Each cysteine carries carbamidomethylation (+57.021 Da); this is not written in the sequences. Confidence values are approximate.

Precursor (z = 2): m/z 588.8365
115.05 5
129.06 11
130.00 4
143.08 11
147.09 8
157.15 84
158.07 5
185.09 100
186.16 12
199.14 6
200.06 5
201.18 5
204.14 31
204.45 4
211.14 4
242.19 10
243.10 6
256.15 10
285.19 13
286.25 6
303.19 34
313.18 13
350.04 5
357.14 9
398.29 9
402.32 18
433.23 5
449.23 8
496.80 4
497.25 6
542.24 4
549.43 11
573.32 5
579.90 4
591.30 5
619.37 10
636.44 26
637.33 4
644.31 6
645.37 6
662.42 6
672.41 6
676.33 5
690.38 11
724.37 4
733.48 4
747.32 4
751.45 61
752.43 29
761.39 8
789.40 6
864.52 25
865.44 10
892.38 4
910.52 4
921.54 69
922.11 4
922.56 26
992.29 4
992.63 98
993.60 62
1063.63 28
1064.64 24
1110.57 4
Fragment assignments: 147.09: y1; 204.14: y2; 303.19: y3; 402.32: y4; 549.43: y5; 636.44: y6; 751.45: y7; 864.52: y8; 921.54: y9; 992.63: y10; 496.80: y10^2; 1063.63: y11; 185.09: b2; 256.15: b3; 313.18: b4; 129.06: y1-H2O; 619.37: y6-NH3; 733.48: y7-H2O; 157.15: a2; 398.29: a5; 285.19: a4 or y3-H2O; 579.90: p-H2O^2; 637.33: y6 isotope; 752.43: y7 isotope; 865.44: y8 isotope; 993.60: y10 isotope
ID: LAAGLDSFVVGK (prob. 0.99)
Molecular formula: C54H89N13O16
Error: +2.9 ppm
Share of listed intensity explained: 75%
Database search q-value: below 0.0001
Source protein: Glutamyl-tRNA reductase (hemA, A9A333)
Location: 122-133
Neutral mass: 1175.658 Da
Order taken from the database: none

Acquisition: Sample: Nitrosopumilus maritimus SCM1. Mid-exponential cells; proteins extracted by modified bead-beating method, trypsin digested; LC-MS/MS on Dionex nanoLC coupled to Thermo Orbitrap Fusion. Recorded for this sample: strain: SCM1; material: whole cells; medium: trace metal clean medium with 1 mM ammonia. Digested with trypsin. Instrument = Orbitrap Fusion. Fragment masses are of low resolution, good to about 0.5 m/z.